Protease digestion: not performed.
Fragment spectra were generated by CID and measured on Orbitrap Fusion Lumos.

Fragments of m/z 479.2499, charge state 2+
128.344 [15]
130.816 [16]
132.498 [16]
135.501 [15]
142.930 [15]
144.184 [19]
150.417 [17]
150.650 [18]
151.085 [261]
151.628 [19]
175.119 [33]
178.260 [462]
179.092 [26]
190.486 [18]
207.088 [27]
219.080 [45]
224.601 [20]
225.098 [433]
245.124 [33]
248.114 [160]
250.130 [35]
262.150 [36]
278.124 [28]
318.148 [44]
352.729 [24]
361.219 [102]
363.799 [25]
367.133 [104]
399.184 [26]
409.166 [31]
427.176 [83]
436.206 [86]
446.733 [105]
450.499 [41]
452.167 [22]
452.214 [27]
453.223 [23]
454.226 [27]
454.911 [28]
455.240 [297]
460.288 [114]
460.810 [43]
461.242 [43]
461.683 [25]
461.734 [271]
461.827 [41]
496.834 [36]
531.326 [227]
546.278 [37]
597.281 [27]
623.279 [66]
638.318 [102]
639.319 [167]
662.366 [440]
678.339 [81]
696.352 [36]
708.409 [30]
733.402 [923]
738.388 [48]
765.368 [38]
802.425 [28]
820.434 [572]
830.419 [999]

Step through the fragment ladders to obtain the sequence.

The precursor, m/z 479.2499 with charge state 2+, has neutral mass 956.485 Da.

y series read C-terminus first; origin at water plus a proton (19.018):
y1 175.119: +156.101 = R
y2 262.150: +87.031 = S
y3 361.219: +99.069 = V
y4 460.288: +99.069 = V
y5 531.326: +71.038 = A
y6 662.366: +131.040 = M
y7 733.402: +71.036 = A
y8 820.434: +87.032 = S
Delta (MH+ - last y): 137.06 = H

b ladder (N-terminus first), start = proton (1.007):
b2 225.098: +224.091 = a gap consistent with H + S
b4 427.176: +202.078 = a gap consistent with A + M, or C + V, or D + S, or T + T
b6 597.281: +170.105 = a gap consistent with A + V, or G + L/I
b7 696.352: +99.071 = V
From the last b ion up to MH+ less water: 243.13 = a gap consistent with D + K, or R + S

Matched to HSAMAVVSR, 956.486 Da calc.

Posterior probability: 0.99
Matched peaks: 733.402 y7, 820.434 y8, 662.366 y6, 225.098 b2, 531.326 y5, 460.288 y4, 361.219 y3, 427.176 b4, 678.339 b7-H2O, 765.368 b8-H2O, 262.150 y2, 696.352 b7, 245.124 y2-NH3, 175.119 y1, 409.166 b4-H2O, 278.124 b3-H2O, 802.425 y8-H2O, 207.088 b2-H2O, 597.281 b6, 399.184 a4